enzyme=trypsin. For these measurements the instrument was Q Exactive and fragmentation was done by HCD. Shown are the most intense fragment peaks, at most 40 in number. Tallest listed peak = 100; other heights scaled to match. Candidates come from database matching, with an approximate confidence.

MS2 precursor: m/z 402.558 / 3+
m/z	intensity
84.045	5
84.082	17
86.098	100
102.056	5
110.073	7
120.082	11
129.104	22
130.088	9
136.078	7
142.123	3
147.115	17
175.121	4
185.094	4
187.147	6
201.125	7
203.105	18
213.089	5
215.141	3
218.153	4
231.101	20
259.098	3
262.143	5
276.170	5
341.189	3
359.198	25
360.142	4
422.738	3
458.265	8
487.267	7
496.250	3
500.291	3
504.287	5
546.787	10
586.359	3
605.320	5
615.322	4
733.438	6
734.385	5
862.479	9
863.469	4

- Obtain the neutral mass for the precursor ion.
  Neutral mass: 1204.652 Da; formula: (m/z − 1.00728) × 3.

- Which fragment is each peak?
  147.115 → y1
262.143 → y2
359.198 → y3
458.265 → y4
586.359 → y5
733.438 → y6
862.479 → y7
546.787 → y9²⁺
215.141 → b2
129.104 → y1-H2O
130.088 → y1-NH3
341.189 → y3-H2O
422.738 → y7-H2O²⁺
487.267 → y8-H2O²⁺
187.147 → a2
185.094 → internal-PD-CO
203.105 → internal-TE-CO
213.089 → internal-PD
231.101 → internal-TE
259.098 → internal-EE
360.142 → internal-TEE
504.287 → internal-EFKV
84.045 → immonium E-H2O
84.082 → immonium K-NH3
86.098 → immonium L/I
102.056 → immonium E
120.082 → immonium F

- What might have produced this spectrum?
  ITEEFKVPDK [99%]

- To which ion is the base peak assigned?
  Identity of m/z 86.098: immonium L/I - the immonium ion of leucine or isoleucine.

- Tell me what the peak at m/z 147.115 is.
  It is y1 at m/z 147.115: the last residue (K), charge 1+.

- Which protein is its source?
  Far upstream element-binding protein 3 (FUBP3, Q96I24), residues 78 to 87.